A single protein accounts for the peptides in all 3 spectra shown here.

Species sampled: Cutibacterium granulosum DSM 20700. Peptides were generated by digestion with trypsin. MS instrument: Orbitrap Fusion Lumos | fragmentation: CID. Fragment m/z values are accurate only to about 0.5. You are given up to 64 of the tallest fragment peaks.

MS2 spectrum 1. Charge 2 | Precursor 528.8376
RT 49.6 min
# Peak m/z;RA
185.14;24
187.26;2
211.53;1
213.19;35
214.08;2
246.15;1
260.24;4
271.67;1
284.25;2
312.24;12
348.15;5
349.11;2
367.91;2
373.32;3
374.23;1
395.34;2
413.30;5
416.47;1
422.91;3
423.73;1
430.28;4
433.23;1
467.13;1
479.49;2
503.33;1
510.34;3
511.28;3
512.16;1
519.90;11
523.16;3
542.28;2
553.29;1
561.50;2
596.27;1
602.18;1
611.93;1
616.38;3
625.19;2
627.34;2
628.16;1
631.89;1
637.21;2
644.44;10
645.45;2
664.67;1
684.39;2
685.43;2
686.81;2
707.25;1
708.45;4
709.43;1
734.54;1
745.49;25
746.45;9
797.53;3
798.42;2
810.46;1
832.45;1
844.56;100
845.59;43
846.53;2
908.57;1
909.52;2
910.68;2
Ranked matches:
- VIVTDVGILK, 99%
Ions assigned: 185.14 a2; 213.19 b2; 260.24 y2; 312.24 b3; 373.32 y3; 422.91 y8++; 430.28 y4; 479.49 y9++; 510.34 b5-H2O; 519.90 parent-H2O++; 644.44 y6; 645.45 y6 isotope; 745.49 y7; 746.45 y7 isotope; 797.53 b8; 798.42 b8 isotope; 844.56 y8; 845.59 y8 isotope; 910.68 b9

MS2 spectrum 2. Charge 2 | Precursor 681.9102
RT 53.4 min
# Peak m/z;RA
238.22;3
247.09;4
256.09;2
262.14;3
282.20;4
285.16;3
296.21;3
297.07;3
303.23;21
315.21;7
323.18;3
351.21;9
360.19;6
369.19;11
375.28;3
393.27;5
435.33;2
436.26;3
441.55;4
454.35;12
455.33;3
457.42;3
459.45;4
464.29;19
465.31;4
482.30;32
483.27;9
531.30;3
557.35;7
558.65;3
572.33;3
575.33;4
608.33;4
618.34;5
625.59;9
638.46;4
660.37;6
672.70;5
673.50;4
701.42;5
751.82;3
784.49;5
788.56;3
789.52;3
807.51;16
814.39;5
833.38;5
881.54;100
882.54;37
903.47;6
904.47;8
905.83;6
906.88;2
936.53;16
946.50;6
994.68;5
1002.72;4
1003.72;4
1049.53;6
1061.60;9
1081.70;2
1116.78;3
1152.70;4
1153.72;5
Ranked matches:
- LPASLPPQSLLAR, 99%
Ions assigned: 282.20 b3; 351.21 b4-H2O; 369.19 b4; 454.35 a5 or y4-H2O; 464.29 b5-H2O; 482.30 b5; 483.27 b5 isotope; 625.59 y12++; 784.49 y7; 881.54 y8; 882.54 y8 isotope; 994.68 y9; 1081.70 y10; 1152.70 y11

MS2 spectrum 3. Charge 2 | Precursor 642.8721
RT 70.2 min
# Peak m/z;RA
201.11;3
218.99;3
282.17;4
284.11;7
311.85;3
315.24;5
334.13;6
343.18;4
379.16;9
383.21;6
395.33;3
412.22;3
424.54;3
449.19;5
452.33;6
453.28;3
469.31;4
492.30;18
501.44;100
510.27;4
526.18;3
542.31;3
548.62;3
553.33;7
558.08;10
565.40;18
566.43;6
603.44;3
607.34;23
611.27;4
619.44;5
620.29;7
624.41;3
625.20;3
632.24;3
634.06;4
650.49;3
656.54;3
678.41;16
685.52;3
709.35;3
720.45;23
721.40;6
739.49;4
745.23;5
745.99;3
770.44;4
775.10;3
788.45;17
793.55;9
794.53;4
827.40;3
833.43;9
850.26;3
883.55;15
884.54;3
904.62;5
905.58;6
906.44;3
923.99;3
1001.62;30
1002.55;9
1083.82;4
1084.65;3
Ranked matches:
- LGLPALLDLGM[Oxidation]R, 99%
Ions assigned: 379.16 y3; 452.33 b5; 492.30 y4; 501.44 y9++; 558.08 y10++; 565.40 b6; 566.43 b6 isotope; 607.34 y5; 650.49 a7; 678.41 b7; 720.45 y6; 721.40 y6 isotope; 793.55 b8; 794.53 b8 isotope; 833.43 y7; 904.62 y8; 1001.62 y9; 1002.55 y9 isotope

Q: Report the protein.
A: Nicotinate-nucleotide--dimethylbenzimidazole phosphoribosyltransferase (cobT, U1GED3).

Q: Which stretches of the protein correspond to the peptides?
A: LPASLPPQSLLAR (5-17), VIVTDVGILK (121-130), LGLPALLDLGMR (316-327).

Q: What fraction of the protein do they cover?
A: Covered residues: 35/384 (9%).